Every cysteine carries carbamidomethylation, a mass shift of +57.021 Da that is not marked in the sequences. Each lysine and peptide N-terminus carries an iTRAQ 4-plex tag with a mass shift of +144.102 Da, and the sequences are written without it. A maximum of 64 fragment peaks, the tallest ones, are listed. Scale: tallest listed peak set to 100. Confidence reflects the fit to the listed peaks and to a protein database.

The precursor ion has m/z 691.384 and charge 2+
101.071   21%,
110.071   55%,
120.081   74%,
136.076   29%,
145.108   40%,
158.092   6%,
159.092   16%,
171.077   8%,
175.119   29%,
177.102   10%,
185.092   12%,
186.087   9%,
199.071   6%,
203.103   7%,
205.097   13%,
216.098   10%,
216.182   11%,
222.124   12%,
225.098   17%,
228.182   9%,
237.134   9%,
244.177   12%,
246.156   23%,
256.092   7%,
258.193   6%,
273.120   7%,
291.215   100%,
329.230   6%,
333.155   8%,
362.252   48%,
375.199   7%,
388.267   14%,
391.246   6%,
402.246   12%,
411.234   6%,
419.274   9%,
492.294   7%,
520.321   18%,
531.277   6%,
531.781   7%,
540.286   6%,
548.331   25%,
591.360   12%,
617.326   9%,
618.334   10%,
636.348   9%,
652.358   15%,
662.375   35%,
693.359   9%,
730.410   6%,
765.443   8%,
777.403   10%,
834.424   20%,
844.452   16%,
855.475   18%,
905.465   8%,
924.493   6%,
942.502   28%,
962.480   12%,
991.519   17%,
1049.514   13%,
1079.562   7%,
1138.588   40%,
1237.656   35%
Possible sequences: {"VFFNILEEAR": "almost certain, 99%"}
Modified residues: only the fixed ones | Formula: C62[13C]3H100N15[15N]O17 | Calculated mass: 1380.7523 Da | Explained intensity: 29% | Bonds covered: 8 of 9 | Source protein: Mitochondrial chaperone BCS1 (Bcs1l, Q9CZP5) | Residues: 146-155 | Neutral mass: 1380.753 Da
Annotation: 120.081 Imm-F, 145.108 tag ion, 158.092 y1-NH3, 175.119 y1, 216.182 a1, 244.177 b1, 246.156 y2, 375.199 y3, 391.246 b2, 617.326 y5, 652.358 b4, 730.410 y6, 765.443 b5, 844.452 y7, 991.519 y8, 1138.588 y9

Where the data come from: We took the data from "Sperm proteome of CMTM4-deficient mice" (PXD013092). Sample species: Mus musculus. Protein digestion was performed with trypsin. The experiment used Q Exactive as its mass spectrometer.